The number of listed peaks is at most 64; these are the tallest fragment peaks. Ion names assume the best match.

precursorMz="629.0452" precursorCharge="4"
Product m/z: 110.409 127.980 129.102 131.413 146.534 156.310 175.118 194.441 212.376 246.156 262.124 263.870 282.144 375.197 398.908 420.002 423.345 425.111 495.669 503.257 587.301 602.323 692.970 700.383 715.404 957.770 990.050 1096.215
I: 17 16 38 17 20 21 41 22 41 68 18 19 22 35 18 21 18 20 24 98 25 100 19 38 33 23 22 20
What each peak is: none made
ID: unidentified
Neutral mass: 2512.152 Da

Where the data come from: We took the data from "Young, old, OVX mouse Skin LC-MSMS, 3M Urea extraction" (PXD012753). In terms of species, the sample is from Mus musculus. Experimental condition: material: ventral skin; extract: urea extraction. These spectra were measured on Q Exactive.